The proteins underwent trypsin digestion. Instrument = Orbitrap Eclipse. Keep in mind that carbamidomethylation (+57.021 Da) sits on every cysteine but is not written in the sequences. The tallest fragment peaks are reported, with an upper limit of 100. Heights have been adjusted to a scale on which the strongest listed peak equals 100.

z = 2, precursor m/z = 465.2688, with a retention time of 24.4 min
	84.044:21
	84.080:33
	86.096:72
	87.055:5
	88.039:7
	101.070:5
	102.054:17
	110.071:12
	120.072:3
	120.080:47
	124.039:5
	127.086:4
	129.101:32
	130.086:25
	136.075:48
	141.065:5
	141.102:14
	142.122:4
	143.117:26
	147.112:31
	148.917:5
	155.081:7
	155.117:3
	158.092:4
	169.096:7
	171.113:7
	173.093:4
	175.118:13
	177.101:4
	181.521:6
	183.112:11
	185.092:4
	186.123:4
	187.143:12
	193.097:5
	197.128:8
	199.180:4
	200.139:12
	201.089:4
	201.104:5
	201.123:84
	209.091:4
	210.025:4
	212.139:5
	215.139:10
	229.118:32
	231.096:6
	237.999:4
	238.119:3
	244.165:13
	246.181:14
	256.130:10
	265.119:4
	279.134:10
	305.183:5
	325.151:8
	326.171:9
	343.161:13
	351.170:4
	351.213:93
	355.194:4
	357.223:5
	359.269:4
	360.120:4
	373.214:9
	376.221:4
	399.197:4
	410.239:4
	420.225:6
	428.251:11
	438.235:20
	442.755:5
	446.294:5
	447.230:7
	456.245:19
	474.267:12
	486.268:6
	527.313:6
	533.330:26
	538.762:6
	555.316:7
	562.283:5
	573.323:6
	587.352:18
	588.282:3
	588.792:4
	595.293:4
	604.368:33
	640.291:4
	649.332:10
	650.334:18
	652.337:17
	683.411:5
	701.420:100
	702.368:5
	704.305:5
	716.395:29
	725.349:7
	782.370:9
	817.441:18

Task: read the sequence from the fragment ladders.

The precursor has m/z 465.2688 and charge 2+, which gives a neutral mass of 928.523 Da.

Take water plus a proton (19.018) as the start and read the y series from the C-terminus:
y1 147.112: +128.094 = K
y2 246.181: +99.069 = V
y3 359.269: +113.088 = L/I
y4 446.294: +87.025 = S
y5 533.330: +87.036 = S
y6 604.368: +71.038 = A
y7 701.420: +97.052 = P
Taking the last y ion from MH+ leaves 228.11 = possibly D + L/I, or E + V, or M + P

With a proton (1.007) as the starting point, the b ladder from the N-terminus reads:
b2 229.118: +228.111 = possibly D + L/I, or E + V, or M + P
b3 326.171: +97.053 = P

The steps fix (228.111 Da)PASSLVK, where a mass stands for residues that they leave open. Any L could be I.

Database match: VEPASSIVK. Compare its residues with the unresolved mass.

The gap of 228.111 is VE, calculated 228.111.
Total: 928.523 Da calculated, 928.523 Da from the precursor.

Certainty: 99%
Fragment ions: 84.044 Imm-E-H2O | 84.080 Imm-K-NH3 | 86.096 Imm-L/I | 102.054 Imm-E | 129.101 y1-H2O+ | 130.086 y1-NH3+ | 141.102 int. PA-CO | 147.112 y1+ | 169.096 int. PA | 201.123 a2+ | 215.139 y4-NH3++ | 229.118 b2+ | 238.119 int. PAS-H2O | 246.181 y2+ | 256.130 int. PAS | 326.171 b3+ | 343.161 int. PASS | 351.213 y7++ | 359.269 y3+ | 446.294 y4+ | 456.245 int. PASSI | 533.330 y5+ | 555.316 int. PASSIV | 604.368 y6+ | 683.411 y7-H2O+ | 701.420 y7+